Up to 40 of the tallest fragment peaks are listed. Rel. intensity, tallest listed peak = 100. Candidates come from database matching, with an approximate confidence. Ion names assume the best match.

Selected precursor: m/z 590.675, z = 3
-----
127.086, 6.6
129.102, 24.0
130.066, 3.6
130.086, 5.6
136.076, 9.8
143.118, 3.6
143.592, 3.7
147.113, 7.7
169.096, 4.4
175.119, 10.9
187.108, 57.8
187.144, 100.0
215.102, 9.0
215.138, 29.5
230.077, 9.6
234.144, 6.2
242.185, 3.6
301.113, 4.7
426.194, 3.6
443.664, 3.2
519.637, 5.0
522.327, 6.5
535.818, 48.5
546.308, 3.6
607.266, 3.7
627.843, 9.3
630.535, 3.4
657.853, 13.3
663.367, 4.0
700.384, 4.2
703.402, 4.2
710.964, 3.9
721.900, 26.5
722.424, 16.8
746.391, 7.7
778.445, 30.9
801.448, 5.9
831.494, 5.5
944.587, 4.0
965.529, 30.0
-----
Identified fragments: 175.119: y1; 801.448: y7; 535.818: y9(2+); 657.853: y11(2+); 721.900: y12(2+); 778.445: y13(2+); 215.138: b2; 700.384: b6; 187.144: a2; 242.185: LK internal
Likeliest peptide: TLLKEDIRPSDILTR [90%]
Mods: none
Monoisotopic mass: 1769.0047 Da
Matched intensity: 50%
Bond coverage: 6 of 14
Source protein: dihydroxy-acid dehydratase (ASPBRDRAFT_140576, A0A1L9UZG6)
Position in protein: 287-301
Species: Aspergillus brasiliensis
Observed mass: 1769.003 Da
Order not fixed by the main ion series: T1-L2, E5-D6, I7-R8, P9-T14

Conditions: The sample analysed here came from Aspergillus brasiliensis CBS 101740. Experimental condition: strain: CBS 101740; material: conidia; treatment: pulsed light; dose: 1.24 J/cm2. The protein sample was treated with trypsin for digestion. MS/MS acquired on Q Exactive HF.